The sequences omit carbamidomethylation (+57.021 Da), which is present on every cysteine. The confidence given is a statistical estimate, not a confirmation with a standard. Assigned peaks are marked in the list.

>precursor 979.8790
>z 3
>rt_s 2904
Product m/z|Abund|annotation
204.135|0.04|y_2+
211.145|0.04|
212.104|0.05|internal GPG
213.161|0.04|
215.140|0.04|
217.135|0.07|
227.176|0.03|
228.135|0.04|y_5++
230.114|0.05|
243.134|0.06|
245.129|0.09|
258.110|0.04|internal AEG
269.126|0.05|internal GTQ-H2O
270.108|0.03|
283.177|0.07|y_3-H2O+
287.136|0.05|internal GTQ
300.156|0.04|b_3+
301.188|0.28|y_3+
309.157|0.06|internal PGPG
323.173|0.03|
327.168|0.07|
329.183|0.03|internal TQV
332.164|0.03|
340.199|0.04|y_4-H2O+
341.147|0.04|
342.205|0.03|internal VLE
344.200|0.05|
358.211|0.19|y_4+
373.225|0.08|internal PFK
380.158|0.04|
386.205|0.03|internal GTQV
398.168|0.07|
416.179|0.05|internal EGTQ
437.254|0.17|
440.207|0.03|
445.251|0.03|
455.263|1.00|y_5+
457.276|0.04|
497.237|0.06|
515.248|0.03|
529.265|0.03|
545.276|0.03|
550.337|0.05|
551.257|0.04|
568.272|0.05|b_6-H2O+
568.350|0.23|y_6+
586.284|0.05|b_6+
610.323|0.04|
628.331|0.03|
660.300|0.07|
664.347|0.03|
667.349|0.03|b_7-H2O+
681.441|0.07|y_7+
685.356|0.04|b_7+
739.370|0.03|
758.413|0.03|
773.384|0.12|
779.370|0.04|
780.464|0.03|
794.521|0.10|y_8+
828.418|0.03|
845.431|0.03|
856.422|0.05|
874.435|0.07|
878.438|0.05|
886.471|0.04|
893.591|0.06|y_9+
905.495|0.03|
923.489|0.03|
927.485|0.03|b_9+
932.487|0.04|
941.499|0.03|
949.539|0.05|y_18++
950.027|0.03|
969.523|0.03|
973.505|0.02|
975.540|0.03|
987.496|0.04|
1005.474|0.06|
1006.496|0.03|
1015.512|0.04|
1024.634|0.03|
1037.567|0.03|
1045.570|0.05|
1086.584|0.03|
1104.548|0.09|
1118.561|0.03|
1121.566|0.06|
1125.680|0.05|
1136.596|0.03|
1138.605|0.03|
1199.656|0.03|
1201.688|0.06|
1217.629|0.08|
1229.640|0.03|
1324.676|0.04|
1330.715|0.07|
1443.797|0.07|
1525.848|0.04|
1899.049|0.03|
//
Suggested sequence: VAEGTQVLELPFKGVDITM(+15.99)VLILPGPGK, probability 75%; or VAEGTQVLELP(+15.99)FKGVDITMVLILPGPGK, probability 15%
Too few site-determining ions to place the modification firmly.
Source protein: Antithrombin-III (Q9WTT1) | Organism: Cavia porcellus

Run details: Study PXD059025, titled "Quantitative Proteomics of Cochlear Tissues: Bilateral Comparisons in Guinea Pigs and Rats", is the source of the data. The study's record names Rattus norvegicus and Cavia porcellus. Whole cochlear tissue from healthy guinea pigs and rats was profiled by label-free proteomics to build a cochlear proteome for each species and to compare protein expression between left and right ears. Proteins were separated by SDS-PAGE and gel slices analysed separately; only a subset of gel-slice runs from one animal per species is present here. Conditions of this sample: run type: fraction series; material: cochlea (whole tissue); health: healthy; extract: SDS-PAGE in-gel trypsin digest; fraction: gel slice 4. For digestion, trypsin was used. Acquisition: HCD on Q Exactive.